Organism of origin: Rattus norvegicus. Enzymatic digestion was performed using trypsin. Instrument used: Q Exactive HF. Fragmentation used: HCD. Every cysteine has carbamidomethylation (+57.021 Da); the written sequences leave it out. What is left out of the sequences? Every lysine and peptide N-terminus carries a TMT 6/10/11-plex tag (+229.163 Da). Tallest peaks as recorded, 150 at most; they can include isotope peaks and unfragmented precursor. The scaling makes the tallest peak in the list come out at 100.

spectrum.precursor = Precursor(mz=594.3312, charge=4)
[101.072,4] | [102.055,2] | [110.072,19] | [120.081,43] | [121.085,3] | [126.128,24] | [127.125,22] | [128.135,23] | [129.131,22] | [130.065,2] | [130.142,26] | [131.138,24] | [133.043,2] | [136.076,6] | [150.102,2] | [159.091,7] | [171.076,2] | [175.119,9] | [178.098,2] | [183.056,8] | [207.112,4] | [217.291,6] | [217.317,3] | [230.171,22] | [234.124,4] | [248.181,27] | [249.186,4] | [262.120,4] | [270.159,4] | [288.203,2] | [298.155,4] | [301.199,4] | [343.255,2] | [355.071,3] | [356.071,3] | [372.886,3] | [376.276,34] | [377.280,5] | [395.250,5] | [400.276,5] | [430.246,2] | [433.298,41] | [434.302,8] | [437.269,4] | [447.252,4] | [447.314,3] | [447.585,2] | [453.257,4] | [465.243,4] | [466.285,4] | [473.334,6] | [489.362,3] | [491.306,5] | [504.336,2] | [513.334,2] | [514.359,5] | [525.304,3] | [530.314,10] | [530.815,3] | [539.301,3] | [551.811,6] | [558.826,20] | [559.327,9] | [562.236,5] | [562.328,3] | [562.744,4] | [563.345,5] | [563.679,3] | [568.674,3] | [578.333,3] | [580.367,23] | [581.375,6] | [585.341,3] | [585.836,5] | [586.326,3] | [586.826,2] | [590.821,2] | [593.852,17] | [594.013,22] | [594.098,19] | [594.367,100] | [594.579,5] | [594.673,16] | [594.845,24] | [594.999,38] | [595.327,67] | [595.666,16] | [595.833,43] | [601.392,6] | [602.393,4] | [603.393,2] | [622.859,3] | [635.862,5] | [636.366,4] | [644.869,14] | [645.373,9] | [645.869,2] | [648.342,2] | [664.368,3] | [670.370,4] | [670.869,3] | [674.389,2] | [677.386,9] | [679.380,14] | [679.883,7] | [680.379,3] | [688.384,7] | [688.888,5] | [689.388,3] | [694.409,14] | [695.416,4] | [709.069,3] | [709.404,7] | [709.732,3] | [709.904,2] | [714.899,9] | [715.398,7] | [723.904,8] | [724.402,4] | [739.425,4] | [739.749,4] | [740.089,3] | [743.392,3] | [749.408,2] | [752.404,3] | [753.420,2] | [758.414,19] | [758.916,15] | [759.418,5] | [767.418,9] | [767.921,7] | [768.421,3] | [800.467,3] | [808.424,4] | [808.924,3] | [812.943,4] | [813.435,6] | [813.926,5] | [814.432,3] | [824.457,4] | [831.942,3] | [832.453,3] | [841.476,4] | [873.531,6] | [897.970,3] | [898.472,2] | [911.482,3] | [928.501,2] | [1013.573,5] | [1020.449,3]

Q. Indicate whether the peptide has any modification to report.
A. Negative.

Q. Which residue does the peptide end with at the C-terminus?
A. The residue is lysine (K).

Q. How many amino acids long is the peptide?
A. A total of 17 residues.

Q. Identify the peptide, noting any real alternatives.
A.
#1 KSDAAQGATSASFNFGK | 99%

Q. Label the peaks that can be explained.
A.
immonium Q: 101.072
immonium F: 120.081
immonium F M+1: 121.085
reporter: 126.128
reporter: 127.125
reporter: 128.135
reporter: 129.131
reporter: 130.142
reporter: 131.138
tag ion: 230.171
internal-FN-CO: 234.124
internal-FN: 262.120
y1: 376.276
y1 M+1: 377.280
b3 2+: 395.250
y2: 433.298
y2 M+1: 434.302
b5 2+: 466.285
b6 2+: 530.314
b6 2+ M+1: 530.815
b7 2+: 558.826
b7 2+ M+1: 559.327
y3-NH3: 563.345
y3: 580.367
y3 M+1: 581.375
b8-H2O 2+: 585.341
b8-NH3 2+: 585.836
b9-H2O 2+: 635.862
b9-H2O 2+ M+1: 636.366
b9 2+: 644.869
b9 2+ M+1: 645.373
y4-NH3: 677.386
b10-H2O 2+: 679.380
b10-H2O 2+ M+1: 679.883
b10-H2O 2+ M+2: 680.379
b10 2+: 688.384
b10 2+ M+1: 688.888
b10 2+ M+2: 689.388
y4: 694.409
y4 M+1: 695.416
b11-H2O 2+: 714.899
b11-H2O 2+ M+1: 715.398
b11 2+: 723.904
b11 2+ M+1: 724.402
b12-H2O 2+: 758.414
b12-H2O 2+ M+1: 758.916
b12-H2O 2+ M+2: 759.418
b12 2+: 767.418
b12 2+ M+1: 767.921
b12 2+ M+2: 768.421
y5-NH3: 824.457
b13-H2O 2+: 831.942
y5: 841.476
b14 2+: 897.970
b14 2+ M+1: 898.472
y6-NH3: 911.482

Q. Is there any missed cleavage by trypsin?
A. 1 altogether: after K1.

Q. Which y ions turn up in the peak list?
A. y1, y2, y3, y4 and y5.